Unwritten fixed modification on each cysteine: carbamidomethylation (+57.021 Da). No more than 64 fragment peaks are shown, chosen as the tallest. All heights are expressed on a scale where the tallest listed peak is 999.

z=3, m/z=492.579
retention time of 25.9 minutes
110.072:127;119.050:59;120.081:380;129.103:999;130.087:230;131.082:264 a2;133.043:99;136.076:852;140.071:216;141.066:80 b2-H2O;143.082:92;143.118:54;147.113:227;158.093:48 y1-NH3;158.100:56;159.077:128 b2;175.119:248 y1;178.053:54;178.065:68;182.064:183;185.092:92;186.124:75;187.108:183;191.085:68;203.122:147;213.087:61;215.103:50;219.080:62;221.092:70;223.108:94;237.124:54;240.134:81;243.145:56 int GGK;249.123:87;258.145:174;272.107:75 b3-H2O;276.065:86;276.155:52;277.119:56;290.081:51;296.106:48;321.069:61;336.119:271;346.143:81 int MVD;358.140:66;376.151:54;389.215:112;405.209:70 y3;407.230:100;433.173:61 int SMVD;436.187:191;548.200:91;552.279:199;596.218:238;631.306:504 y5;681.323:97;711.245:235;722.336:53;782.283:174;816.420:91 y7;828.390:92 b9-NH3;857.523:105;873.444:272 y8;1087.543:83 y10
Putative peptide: ASMVDVGGKPETER
Chance of being right: 0.99
Modifications: none | Calculated monoisotopic mass: 1474.7086 Da | Intensity explained: 23% | Cleavages seen: 7 of 13 | Protein: Molybdenum cofactor biosynthesis protein 1 (Mocs1, Q5RKZ7) | Position in protein: 491-504 | Organism: Mus musculus | Stretches of unproven order: A1-S2, M3-V4, D5-V6, G8-K9, P10-E11, T12-E13

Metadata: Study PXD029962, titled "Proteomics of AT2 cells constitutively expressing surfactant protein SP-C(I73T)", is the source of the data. Sampled organism(s): Mus musculus. Sample details: strain: C57BL/6J; material: isolated lung alveolar type 2 cells; genotype: Sftpc I73T knock-in (I73T/CreERT). Digestion enzyme: trypsin. Spectra were recorded on Q Exactive HF using HCD fragmentation.